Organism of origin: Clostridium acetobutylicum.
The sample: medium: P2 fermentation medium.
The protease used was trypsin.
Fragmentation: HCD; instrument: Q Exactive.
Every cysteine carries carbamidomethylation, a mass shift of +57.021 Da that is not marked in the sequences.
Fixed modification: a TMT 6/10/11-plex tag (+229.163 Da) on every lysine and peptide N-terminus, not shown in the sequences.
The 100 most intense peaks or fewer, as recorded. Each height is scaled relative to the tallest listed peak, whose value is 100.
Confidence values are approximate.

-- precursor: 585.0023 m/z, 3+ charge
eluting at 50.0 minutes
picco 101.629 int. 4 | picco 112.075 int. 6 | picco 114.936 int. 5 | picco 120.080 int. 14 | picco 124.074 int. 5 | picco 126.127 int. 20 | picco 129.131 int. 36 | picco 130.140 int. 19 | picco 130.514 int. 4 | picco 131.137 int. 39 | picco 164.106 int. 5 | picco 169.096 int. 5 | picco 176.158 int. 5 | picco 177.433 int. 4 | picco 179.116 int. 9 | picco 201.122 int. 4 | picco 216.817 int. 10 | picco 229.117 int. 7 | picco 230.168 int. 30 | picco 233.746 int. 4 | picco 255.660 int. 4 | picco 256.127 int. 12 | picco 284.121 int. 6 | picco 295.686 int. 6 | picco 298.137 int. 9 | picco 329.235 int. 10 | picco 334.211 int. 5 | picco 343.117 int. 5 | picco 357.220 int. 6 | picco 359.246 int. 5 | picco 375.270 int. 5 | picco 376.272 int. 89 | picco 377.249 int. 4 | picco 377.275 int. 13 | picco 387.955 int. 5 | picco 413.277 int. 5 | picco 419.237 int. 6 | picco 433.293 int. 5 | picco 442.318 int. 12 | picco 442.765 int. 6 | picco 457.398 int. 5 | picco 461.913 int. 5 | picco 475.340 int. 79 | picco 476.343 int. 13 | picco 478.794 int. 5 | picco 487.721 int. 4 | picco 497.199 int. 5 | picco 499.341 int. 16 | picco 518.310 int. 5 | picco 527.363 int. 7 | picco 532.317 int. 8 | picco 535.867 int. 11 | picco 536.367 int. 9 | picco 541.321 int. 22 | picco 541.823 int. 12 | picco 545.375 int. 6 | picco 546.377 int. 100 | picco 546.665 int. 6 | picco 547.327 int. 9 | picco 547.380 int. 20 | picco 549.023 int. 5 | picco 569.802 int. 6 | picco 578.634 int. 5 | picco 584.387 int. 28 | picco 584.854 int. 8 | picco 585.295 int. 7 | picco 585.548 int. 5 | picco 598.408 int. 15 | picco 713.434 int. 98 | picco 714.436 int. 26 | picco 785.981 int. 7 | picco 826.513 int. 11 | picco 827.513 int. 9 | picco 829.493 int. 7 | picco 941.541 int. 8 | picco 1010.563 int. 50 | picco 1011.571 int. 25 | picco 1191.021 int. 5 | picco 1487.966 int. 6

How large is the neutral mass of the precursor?
Mass (neutral) 1751.985 Da, computed as (m/z − 1.00728) × 3.

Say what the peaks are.
tag reporter 126.127
tag reporter 129.131
tag reporter 130.140
tag reporter 131.137
internal DL-CO 201.122
internal DL 229.117
cleaved tag 230.168
b1 329.235
y1-NH3 359.246
y1 376.272
y1 iso1 377.275
b2 442.318
y2 475.340
y2 iso1 476.343
b3 499.341
y3 546.377
y3 iso1 547.380
b4 598.408
b5 713.434
b5 iso1 714.436
b6 826.513
b6 iso1 827.513
y6-H3PO4 829.493
b7 941.541
b8-H3PO4 1010.563
b8-H3PO4 iso1 1011.571

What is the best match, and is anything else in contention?
1. VLGVDLDS[Phospho]VAVK	0.99

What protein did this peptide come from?
Ribosomal protein L11 methyltransferase (prmA, P45558), residues 202 to 213.